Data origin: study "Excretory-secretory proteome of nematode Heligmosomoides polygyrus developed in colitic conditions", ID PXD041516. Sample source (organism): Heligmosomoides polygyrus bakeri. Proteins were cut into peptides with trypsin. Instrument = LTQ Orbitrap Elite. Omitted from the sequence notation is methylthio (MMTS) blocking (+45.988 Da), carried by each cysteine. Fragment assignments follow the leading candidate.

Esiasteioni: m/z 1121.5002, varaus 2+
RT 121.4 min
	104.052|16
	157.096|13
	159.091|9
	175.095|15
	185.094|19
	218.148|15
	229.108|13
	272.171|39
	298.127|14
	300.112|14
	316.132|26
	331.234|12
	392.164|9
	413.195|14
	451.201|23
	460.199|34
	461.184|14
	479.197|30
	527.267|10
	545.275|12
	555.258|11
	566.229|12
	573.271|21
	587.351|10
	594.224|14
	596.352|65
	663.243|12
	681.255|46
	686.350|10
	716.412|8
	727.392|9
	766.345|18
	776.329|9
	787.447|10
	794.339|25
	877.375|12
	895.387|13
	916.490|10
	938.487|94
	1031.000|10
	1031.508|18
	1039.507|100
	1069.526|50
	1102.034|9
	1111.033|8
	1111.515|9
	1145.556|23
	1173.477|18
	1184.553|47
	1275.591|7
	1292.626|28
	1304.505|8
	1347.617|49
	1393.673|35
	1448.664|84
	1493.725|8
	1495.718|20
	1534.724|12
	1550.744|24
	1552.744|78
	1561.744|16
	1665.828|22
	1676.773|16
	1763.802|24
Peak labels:
938.487,y8
1448.664,y12
596.352,y5
1069.526,y9
1347.617,y11
1184.553,y10
681.255,b6
272.171,y2
479.197,b4
316.132,b3
794.339,b7
1763.802,y15
451.201,a4
185.094,b2
1173.477,b10
766.345,a7
1561.744,y13
104.052,immonium M
1676.773,y14
594.224,int(PMYSD)
461.184,b4-H2O
895.387,b8
157.096,a2
566.229,b5
663.243,b6-H2O
877.375,b8-H2O
776.329,b7-H2O
392.164,int(PMY)
727.392,y6
1304.505,b11
Likeliest peptide: SPMYSDITYDMPNMPNIPR 99%
Mods: none
Formula: C97H148N24O31S3
Monoisotopic mass: 2240.9904 Da
Cleavages seen: 13 of 18
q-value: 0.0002
Protein match: PHA domain (php-1, G3C8V5)
Taxon: Heligmosomoides polygyrus
Peptide ends: one end was not made by the enzyme